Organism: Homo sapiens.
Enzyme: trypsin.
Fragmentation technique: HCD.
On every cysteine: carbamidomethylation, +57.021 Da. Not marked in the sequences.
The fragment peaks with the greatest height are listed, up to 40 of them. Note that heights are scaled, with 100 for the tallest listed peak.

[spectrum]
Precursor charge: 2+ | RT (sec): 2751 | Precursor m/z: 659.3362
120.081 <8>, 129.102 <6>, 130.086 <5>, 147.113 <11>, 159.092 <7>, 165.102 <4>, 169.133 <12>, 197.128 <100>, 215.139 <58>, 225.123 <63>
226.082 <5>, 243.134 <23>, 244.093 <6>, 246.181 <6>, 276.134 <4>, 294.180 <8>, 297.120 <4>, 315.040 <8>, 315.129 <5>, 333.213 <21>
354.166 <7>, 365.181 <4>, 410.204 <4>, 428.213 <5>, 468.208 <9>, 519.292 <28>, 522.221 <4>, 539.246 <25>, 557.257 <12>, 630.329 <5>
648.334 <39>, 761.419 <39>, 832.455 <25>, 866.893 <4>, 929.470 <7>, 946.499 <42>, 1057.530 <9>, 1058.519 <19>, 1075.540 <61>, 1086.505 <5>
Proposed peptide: [Acetyl]-SLENAIEWSVK (0.99)
Monoisotopic mass: 1316.6612 Da | Matched intensity: 77% | Cleavages seen: 9 of 10 | Measured neutral mass: 1316.658 Da | Stretches of unproven order: S1-L2
Peaks accounted for: 225.12 [b2-H2O], 1075.54 [y9], 215.14 [a2], 946.50 [y8], 648.33 [y5], 761.42 [y6], 519.29 [y4], 539.25 [b5-H2O], 832.46 [y7], 243.13 [b2], 333.21 [y3], 1058.52 [y9-NH3], 557.26 [b5], 147.11 [y1], 1057.53 [y9-H2O], 468.21 [b4-H2O], 354.17 [b3-H2O], 159.09 [Imm-W], 929.47 [y8-NH3], 244.09 [int(EN)], 129.10 [y1-H2O], 246.18 [y2], 315.13 [int(ENA)], 630.33 [y5-H2O], 226.08 [int(EN-H2O)], 428.21 [int(LENA)], 130.09 [y1-NH3], 297.12 [int(ENA-H2O)]